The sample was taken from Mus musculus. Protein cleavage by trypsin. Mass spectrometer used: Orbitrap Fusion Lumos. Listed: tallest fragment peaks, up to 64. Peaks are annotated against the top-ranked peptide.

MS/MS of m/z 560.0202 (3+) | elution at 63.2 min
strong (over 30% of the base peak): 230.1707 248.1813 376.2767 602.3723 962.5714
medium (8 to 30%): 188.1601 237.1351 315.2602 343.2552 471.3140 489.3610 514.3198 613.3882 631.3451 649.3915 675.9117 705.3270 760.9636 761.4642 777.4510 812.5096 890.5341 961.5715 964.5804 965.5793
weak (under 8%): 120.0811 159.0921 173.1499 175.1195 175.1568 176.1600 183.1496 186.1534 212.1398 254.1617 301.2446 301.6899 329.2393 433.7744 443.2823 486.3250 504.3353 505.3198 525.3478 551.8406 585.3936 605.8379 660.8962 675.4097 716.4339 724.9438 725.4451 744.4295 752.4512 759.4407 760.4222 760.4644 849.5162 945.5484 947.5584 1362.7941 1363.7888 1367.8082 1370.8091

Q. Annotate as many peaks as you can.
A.
  376.2767 y1+
  505.3198 y2+
  602.3723 y3+
  301.6899 y3++
  812.5096 y5+
  675.4097 y10++
  329.2393 b1+
  443.2823 b2+
  514.3198 b3+
  613.3882 b4+
  433.7744 b6++
  849.5162 b6-NH3+
  301.2446 a1+
  486.3250 a3+
  585.3936 a4+
  230.1707 tag ion

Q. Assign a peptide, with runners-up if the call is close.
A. (tmt)-VNAVPRPIPEK(tmt)
How sure: 99%

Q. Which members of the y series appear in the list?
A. y1, y2, y3, y5 and y10.

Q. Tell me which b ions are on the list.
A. b1, b2, b3, b4 and b6.